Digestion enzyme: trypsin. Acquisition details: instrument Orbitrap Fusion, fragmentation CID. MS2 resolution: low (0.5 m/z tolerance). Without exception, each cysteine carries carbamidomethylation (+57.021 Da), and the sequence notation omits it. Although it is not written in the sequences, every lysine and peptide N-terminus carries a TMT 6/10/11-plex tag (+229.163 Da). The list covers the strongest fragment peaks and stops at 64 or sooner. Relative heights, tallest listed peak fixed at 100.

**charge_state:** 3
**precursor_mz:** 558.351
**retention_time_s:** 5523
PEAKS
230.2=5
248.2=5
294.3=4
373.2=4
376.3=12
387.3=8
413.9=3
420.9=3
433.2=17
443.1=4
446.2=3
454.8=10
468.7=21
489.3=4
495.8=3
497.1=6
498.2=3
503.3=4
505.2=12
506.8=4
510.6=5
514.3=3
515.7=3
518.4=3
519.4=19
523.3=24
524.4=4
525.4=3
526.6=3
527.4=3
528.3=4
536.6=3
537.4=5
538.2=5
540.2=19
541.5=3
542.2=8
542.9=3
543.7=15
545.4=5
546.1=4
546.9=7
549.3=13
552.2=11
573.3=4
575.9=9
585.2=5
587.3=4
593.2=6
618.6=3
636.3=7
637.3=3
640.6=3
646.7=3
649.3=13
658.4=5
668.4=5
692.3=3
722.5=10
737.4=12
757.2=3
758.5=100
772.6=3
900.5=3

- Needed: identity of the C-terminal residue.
  Lysine (K)

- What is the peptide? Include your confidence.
  - KWYTIFK (firm)

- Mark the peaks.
  * 376.3 = y1
* 523.3 = y2
* 636.3 = y3
* 737.4 = y4
* 900.5 = y5
* 543.7 = y6(2+)
* 587.3 = b1
* 387.3 = b2(2+)
* 468.7 = b3(2+)
* 519.4 = b4(2+)
* 575.9 = b5(2+)
* 649.3 = b6(2+)
* 505.2 = y2-H2O
* 524.4 = y2 M+1
* 637.3 = y3 M+1